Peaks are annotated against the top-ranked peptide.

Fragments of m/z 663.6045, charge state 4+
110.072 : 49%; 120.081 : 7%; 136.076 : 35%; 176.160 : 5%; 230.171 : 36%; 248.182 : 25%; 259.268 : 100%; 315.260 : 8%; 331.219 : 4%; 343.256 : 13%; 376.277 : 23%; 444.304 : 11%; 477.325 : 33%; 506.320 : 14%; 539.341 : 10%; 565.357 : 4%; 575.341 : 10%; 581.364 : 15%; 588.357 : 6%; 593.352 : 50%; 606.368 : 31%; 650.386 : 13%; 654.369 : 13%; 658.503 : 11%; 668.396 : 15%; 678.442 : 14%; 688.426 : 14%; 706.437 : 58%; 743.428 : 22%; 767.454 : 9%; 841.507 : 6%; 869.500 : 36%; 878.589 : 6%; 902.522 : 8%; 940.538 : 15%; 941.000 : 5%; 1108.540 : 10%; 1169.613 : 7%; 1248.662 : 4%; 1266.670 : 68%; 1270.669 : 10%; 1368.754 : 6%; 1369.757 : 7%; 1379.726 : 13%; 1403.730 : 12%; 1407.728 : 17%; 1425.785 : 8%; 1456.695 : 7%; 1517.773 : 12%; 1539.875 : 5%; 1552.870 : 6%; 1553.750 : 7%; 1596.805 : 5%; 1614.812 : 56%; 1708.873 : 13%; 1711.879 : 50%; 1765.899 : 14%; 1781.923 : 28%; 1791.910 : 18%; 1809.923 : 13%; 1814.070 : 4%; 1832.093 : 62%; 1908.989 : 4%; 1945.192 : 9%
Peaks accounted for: -
Candidates, best first: unknown

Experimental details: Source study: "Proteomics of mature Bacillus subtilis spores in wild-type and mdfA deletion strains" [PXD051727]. Sample source (organism): Bacillus subtilis PY79. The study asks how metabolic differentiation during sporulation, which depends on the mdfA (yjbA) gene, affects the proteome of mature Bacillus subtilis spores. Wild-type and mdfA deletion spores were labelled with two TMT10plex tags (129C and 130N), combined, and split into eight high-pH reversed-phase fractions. The peptides come from proteins digested with trypsin. Measurements were performed with Orbitrap Fusion as the instrument.